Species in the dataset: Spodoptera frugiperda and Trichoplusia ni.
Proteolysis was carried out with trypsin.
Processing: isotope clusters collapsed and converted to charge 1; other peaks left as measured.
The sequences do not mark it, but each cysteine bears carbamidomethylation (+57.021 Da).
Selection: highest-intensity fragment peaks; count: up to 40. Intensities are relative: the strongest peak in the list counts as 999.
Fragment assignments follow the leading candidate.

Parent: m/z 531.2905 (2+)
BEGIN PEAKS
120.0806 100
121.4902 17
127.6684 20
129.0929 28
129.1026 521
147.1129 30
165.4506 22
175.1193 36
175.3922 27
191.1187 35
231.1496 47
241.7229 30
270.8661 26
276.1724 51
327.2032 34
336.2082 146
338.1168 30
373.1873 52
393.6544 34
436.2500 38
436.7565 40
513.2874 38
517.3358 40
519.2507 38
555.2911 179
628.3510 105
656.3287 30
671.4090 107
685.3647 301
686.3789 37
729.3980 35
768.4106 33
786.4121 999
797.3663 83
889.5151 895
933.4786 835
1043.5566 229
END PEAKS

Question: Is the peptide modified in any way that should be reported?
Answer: No, nothing to report.

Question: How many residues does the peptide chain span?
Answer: It has 9 residues.

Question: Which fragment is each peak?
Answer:
| m/z | ion |
|---|---|
| 120.0806 | Imm-F |
| 175.1193 | y(1) |
| 276.1724 | b(2) |
| 513.2874 | b(5)-H2O |
| 685.3647 | y(6) |
| 786.4121 | y(7) |
| 933.4786 | y(8) |

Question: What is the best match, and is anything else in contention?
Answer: KFTGPEQVR
Certainty: confident

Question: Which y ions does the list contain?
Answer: y1, y6, y7 and y8.

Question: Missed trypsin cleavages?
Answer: No cut occurred after K1, so the count is 1.

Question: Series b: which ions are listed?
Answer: b2.

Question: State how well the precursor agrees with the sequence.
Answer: The m/z should be 531.2905 in theory, so the error is -0.1 ppm.